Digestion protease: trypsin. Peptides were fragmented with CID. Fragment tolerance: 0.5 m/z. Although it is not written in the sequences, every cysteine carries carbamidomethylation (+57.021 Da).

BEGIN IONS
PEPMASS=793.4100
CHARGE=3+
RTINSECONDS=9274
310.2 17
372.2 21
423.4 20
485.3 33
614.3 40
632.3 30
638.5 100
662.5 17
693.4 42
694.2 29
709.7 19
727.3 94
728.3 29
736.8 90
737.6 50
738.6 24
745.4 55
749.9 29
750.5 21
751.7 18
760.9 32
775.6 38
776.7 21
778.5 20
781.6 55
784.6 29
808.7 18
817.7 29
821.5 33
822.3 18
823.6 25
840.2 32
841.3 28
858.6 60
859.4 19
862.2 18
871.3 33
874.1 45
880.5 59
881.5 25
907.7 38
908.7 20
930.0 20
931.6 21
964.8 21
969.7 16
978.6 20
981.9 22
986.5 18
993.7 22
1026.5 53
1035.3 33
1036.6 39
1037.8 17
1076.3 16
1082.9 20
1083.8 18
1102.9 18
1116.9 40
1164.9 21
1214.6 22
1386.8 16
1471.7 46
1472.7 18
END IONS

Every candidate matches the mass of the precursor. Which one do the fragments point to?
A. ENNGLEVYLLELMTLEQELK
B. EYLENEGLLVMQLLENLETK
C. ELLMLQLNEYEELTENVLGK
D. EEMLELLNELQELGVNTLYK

Candidate D. Matching the b and y ions to the spectrum gives 0 for A, 2 for B, 3 for C and 15 for D.

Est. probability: 0.99
Ion assignments: {"310.2": "y2", "372.2": "b3-H2O", "423.4": "y3", "485.3": "b4-H2O", "614.3": "b5-H2O", "632.3": "b5", "638.5": "y5", "736.8": "b12++", "745.4": "b6", "760.9": "y13++", "808.7": "y14-H2O++", "817.7": "y14++", "821.5": "b14++", "858.6": "b7", "859.4": "b7 isotope", "862.2": "b15-H2O++", "871.3": "b15++", "874.1": "y15++", "907.7": "y8", "908.7": "y8 isotope", "969.7": "b17-H2O++", "978.6": "b17++", "1035.3": "b18++", "1036.6": "y9", "1037.8": "y9 isotope", "1116.9": "b19++", "1164.9": "y10", "1214.6": "b10", "1471.7": "b12", "1472.7": "b12 isotope"}